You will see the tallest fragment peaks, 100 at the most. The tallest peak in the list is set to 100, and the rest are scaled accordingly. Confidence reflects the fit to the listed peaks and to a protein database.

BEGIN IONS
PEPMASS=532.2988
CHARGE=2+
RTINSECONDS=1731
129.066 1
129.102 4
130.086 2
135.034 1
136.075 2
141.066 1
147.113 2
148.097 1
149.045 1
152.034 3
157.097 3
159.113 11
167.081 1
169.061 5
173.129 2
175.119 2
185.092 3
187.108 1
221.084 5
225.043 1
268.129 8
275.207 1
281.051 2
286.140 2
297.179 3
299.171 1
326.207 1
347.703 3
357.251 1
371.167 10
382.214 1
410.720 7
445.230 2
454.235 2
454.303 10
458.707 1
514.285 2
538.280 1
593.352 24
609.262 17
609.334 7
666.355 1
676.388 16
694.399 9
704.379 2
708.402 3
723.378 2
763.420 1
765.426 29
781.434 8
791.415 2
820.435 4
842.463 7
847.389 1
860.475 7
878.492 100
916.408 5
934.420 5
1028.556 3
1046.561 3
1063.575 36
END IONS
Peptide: GQLGVGNYKK
ID confidence: firm
Chemical formula: C47H78N14O14 | Monoisotopic mass: 1062.5822 Da | Matched intensity: 14% | Bonds covered: 5 of 9 | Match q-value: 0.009 | Taxon: Homo sapiens | Neutral mass: 1062.583 Da | Order not shown by the fragments: G1-L3, G6-Y8
Assigned peaks: y7 = 765.426; y5 = 609.334; b2-NH3 = 169.061; y1-H2O = 129.102; y6 = 708.402; y1 = 147.113; y1-NH3 = 130.086; immonium Y = 136.075; b3 = 299.171; y2 = 275.207

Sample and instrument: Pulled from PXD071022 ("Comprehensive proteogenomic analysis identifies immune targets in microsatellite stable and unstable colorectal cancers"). Organism: Homo sapiens. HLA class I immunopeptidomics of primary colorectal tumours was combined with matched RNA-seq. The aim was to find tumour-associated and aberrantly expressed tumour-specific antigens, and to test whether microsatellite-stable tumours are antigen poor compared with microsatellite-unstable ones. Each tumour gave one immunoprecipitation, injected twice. Conditions of this sample: material: primary tumor tissue (colon); clinical group: gastrointestinal stromal tumor; extract: HLA class I peptides (W6/32 immunoprecipitation). Digestion enzyme: none used. Instrument = Orbitrap Ascend.